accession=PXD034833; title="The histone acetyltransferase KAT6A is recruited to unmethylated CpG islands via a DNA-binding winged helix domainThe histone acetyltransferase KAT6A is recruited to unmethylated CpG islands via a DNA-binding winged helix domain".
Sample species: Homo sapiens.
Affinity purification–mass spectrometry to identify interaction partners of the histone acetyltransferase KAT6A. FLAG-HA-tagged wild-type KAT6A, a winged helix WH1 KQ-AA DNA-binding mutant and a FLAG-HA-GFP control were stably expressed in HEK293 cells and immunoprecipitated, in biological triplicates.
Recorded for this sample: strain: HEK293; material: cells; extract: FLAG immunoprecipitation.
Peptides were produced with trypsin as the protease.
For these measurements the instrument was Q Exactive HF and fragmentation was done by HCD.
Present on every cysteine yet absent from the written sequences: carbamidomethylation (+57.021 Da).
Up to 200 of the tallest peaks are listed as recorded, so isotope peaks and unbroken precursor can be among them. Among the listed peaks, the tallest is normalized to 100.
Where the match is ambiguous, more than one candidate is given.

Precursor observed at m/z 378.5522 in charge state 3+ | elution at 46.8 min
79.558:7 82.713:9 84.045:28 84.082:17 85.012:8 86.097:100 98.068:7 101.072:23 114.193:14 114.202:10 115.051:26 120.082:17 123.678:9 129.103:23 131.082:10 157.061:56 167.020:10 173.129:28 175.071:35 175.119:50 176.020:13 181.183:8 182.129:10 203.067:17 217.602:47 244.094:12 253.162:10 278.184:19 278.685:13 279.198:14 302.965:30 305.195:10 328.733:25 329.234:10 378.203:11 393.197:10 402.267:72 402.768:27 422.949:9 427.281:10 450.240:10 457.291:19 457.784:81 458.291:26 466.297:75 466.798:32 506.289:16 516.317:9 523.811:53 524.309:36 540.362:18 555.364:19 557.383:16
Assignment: SDQFVIIRR, probability 0.99
Modifications: none; Theoretical neutral mass: 1132.6353 Da; Intensity explained: 58%; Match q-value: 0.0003; Protein match: Histone acetyltransferase KAT6A (KAT6A, Q92794); Location: 741-749; Taxon: Homo sapiens; Precursor neutral mass: 1132.635 Da; Order not shown by the fragments: I6-R8
What each peak is:
- 86.097: L/I immonium
- 457.784: y7-NH3++
- 466.297: y7++
- 402.267: y6++
- 523.811: y8++
- 175.119: y1
- 524.309: y8++ iso1
- 175.071: a2
- 466.798: y7++ iso1
- 84.045: Q-NH3 immonium
- 402.768: y6++ iso1
- 328.733: y5++
- 101.072: Q immonium
- 540.362: y4-NH3
- 203.067: b2
- 120.082: F immonium
- 279.198: y4++
- 244.094: DQ internal
- 329.234: y5++ iso1
- 427.281: y3-NH3